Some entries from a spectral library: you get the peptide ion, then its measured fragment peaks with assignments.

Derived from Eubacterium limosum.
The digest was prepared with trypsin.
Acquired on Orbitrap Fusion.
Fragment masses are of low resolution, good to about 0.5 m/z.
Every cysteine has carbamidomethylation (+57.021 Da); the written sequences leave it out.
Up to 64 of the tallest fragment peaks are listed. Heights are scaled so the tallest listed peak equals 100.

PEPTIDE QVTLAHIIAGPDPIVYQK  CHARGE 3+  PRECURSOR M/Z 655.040
373.30 6
374.30 9 y6(2+)
415.87 5
429.94 15
438.34 12 y3
465.43 25 b9-H2O(2+)
466.31 9
474.51 6 b9(2+)
480.37 47 y8(2+)
481.25 4
494.05 25 b10-H2O(2+)
495.01 6
502.83 6 b10(2+)
508.87 29 y9(2+)
509.97 5
537.25 6 y4
544.20 9 y10(2+)
544.89 10
600.00 14 b12-H2O(2+)
600.99 6
602.07 33
602.69 16
603.31 7
609.04 12 b12(2+)
612.89 21
620.09 13
621.07 6
628.38 28
629.37 17
630.46 5
633.69 10
634.72 10
642.99 12
643.79 10
649.10 100 precursor-H2O(3+)
650.01 9
705.04 8 b14-H2O(2+)
747.46 20 y6
748.41 8 y6 13C
749.52 6
754.64 10 b15-H2O(2+)
755.45 5
763.51 4
836.62 5
859.51 14 b8-NH3 or y16-H2O(2+)
860.48 6
868.64 20 y16(2+)
869.52 8
908.88 5
930.54 14 b9-NH3
931.55 8 b9-NH3 13C
947.47 5 b9
959.48 16 y8
960.52 8 y8 13C
961.43 5
987.56 12 b10-NH3
988.52 5 b10-NH3 13C
1004.55 6 b10
1016.58 17 y9
1017.44 10 y9 13C
1087.58 14 y10
1088.64 5 y10 13C
1199.62 5 b12-NH3
1200.52 4 b12-NH3 13C
Posterior probability: 0.99

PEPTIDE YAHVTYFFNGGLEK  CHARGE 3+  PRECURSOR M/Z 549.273
226.10 10
254.15 10
309.19 6 y6(2+)
374.25 11
382.82 24 y7(2+)
427.67 16
428.34 14
432.62 8
441.69 19 b7(2+)
442.34 16
447.76 9
449.11 8
456.34 20 y8(2+)
458.21 12
462.26 13
479.41 7
485.95 8
497.31 8
501.43 24
502.33 6
503.27 23 y5
504.21 8 y5 13C
506.45 13
507.23 14
508.55 8
514.33 40
515.17 100 b8(2+)
518.27 9
520.33 7
522.77 19
523.83 27
527.94 8
528.89 26
533.17 6
534.50 7
537.05 8
537.86 13 y9(2+)
540.52 7
541.31 58
542.09 7
543.36 26 precursor-H2O(3+)
572.30 14 b5
573.13 6 b5 13C
586.44 17
600.35 7 y6-NH3
607.26 11
617.30 45 y6
618.21 14 y6 13C
633.64 11
683.34 10
685.50 10
692.58 6
701.54 7
732.87 14
735.30 13 b6
736.36 8 b6 13C
747.33 8 y7-NH3
750.50 8 b13(2+)
764.31 31 y7
765.29 12 y7 13C
846.41 52
882.39 20 b7
883.37 9 b7 13C
915.53 6
Posterior probability: 0.99

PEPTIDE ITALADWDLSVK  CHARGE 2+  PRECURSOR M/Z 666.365
197.10 5 b2-H2O
215.16 8 b2
246.12 5 y2
268.12 17 b3-H2O
286.12 14 b3
333.16 21 y3
339.17 8
357.18 11
371.28 14 a4
399.21 17 b4
429.03 5
442.33 7 a5
446.22 10 y4
452.25 7 b5-H2O
470.25 16 b5
471.15 5 b5 13C
559.24 21 y10(2+)
559.84 8
561.34 14 y5
562.16 5 y5 13C
585.32 11 b6
601.00 8
610.03 15 y11(2+)
613.68 6
614.49 6
624.70 5
631.70 100
639.60 16
640.34 15
644.28 9
644.91 29
648.27 31
649.18 27
650.38 8
651.29 5
654.55 10
657.27 35 precursor-H2O(2+)
657.96 19
660.39 5
678.53 11
721.20 7
743.55 5
747.42 25 y6
748.44 11 y6 13C
755.76 11
770.95 7
771.62 5
772.47 5
862.38 73 y7
863.39 27 y7 13C
886.37 9 b8
887.38 8
933.39 95 y8
934.43 43 y8 13C
981.53 5 b9-H2O
999.55 16 b9
1000.56 12 b9 13C
1001.61 6
1046.44 28 y9
1047.56 11 y9 13C
1117.53 49 y10
1118.45 32 y10 13C
1167.48 8 b11-H2O
1185.48 5 b11
Posterior probability: 0.99

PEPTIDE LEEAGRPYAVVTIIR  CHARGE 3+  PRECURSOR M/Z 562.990
215.16 4 a2
243.24 14 b2
288.37 3 y2
359.26 4
372.31 3 b3
401.31 6 y3
415.09 3
471.86 2
480.49 4
500.18 4 b5
502.36 11 y4
503.35 6
522.91 4
527.91 7
528.97 6
529.69 5
532.99 4
534.54 3
536.78 5
537.66 2
541.84 8
543.92 14 b10(2+)
544.57 3
545.25 4
546.14 2
551.16 3
552.18 5
552.86 2
554.19 4
554.96 8
557.08 9 precursor-H2O(3+)
574.36 3
579.74 4
593.69 11 b11(2+)
601.49 10 y5
602.38 4 y5 13C
623.19 14 y11(2+)
635.18 7
635.96 3
644.01 6 b12(2+)
656.55 4
658.70 12 y12(2+)
659.42 5
660.30 2
688.36 4
691.49 3
700.49 7
702.76 2
723.08 100 y13(2+)
724.14 17
725.00 4
727.77 3
731.14 2
751.39 3
755.15 2
756.92 4 b14(2+)
757.89 2
771.54 4 y7
786.75 4
788.50 4
885.49 4
987.58 4 b9
1033.99 3
1086.67 2 b10
Posterior probability: 0.99

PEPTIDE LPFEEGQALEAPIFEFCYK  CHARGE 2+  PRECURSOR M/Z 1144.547
410.26 19
426.34 10
503.20 11
613.42 12
617.30 15 y4
631.50 32
688.29 13
747.45 11
801.41 11 b7
854.53 16 b8-H2O
872.70 15
893.53 19 y6
957.27 11
975.46 12
985.67 11 b9
986.59 17
1019.22 65
1020.07 21
1034.49 19
1052.61 12
1058.78 13
1077.13 12
1088.01 11 y18(2+)
1103.53 100 y8
1104.55 92
1105.50 24
1114.59 36 b10
1115.55 21 b10 13C
1123.53 40
1124.34 18
1133.07 18
1136.04 16
1165.84 11
1168.53 14 b11-NH3
1174.64 93 y9
1175.65 53 y9 13C
1176.59 15
1185.69 32 b11
1186.66 11 b11 13C
1197.50 18
1236.69 18
1285.66 10 y10-H2O
1303.65 50 y10
1304.68 31 y10 13C
1315.93 15
1350.85 11
1393.98 15
1395.96 12
1401.84 14
1402.57 12
1416.73 52 y11
1417.82 43 y11 13C
1487.84 37 y12
1488.71 23 y12 13C
1598.97 12
1604.90 40
1605.85 49
1606.73 14
1657.73 40
1658.78 81
1659.77 59
1672.07 19
1672.85 26 y14
1673.77 33 y14 13C
Posterior probability: 0.99